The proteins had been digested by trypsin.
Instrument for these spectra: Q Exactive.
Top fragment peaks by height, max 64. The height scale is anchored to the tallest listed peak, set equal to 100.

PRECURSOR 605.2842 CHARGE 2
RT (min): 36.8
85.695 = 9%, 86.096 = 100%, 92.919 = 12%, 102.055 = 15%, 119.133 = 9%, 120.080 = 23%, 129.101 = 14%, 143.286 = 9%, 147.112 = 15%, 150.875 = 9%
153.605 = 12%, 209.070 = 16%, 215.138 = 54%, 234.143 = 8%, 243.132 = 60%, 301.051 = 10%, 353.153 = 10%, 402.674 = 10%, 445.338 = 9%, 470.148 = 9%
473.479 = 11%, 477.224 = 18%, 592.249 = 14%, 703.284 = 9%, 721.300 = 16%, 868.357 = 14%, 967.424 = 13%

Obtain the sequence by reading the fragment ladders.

Precursor neutral mass is 1208.554 Da (m/z 605.2842, charge state 2+).

Take water plus a proton (19.018) as the start and read the y series from the C-terminus:
y1 147.112: +128.094 = K
y2 234.143: +87.031 = S
y4 477.224: +243.081 = a gap, perhaps D + Q, or E + N, or G + W
y5 592.249: +115.025 = D
y6 721.300: +129.051 = E
y7 868.357: +147.057 = F
y8 967.424: +99.067 = V
Subtracting the last y ion from MH+: 242.14 = a gap, perhaps E + L/I, or K + N

What the steps support is (242.14 Da)VFED(243.081 Da)SK; they leave the rest open.

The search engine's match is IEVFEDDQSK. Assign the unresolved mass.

The gap of 242.14 is IE, calculated 242.127.
The gap of 243.081 is DQ, calculated 243.086.
The whole peptide comes to 1208.556 Da, against 1208.554 measured.

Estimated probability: 0.99
Fragment ions:
86.096: L/I immonium
102.055: E immonium
120.080: F immonium
129.101: y(1)-H2O
147.112: y(1)
215.138: a(2)
234.143: y(2)
243.132: b(2)
477.224: y(4)
592.249: y(5)
703.284: y(6)-H2O
721.300: y(6)
868.357: y(7)
967.424: y(8)